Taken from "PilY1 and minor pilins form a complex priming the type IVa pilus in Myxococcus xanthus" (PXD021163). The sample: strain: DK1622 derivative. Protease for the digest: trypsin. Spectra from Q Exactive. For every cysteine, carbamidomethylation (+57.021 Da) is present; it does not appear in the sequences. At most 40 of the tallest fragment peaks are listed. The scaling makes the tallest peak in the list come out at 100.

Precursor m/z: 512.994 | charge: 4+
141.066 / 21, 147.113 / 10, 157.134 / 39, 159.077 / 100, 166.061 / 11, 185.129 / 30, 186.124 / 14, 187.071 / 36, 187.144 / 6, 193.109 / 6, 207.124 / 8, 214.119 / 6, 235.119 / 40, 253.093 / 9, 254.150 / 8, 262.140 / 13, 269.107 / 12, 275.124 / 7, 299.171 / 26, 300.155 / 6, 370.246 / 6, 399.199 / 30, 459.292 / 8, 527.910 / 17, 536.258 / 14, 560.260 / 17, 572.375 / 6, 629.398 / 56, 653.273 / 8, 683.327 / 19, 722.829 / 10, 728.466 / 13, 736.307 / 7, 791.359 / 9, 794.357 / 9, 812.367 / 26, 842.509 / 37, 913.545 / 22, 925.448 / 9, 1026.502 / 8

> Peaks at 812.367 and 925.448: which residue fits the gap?
The gap comes to 113.081. The residue that fits is leucine or isoleucine (L/I), residue mass 113.084.

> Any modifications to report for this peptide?
None.

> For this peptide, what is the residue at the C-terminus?
That is lysine (K).

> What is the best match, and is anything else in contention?
DALAPHMSAETLEFHHDK
Posterior probability: 0.99

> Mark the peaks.
  147.11 y1
  159.08 a2
  187.07 b2
  207.12 internal-PH-CO
  235.12 internal-PH
  253.09 internal-HD
  262.14 y2
  269.11 internal-HM
  275.12 internal-HH
  300.16 b3
  399.20 y3
  527.91 y13 3+
  536.26 y4
  560.26 y14 3+
  653.27 internal-PHMSAE
  683.33 y5
  722.83 y12 2+
  791.36 y13 2+
  794.36 y6-H2O
  812.37 y6
  925.45 y7
  1026.50 y8
Probably mixed in: IANVGLAAAVK [z=2] - b2 185.13, b3 299.17, y5 459.29, y6 572.38, y7 629.40, y8 728.47, y9 842.51, y10 913.55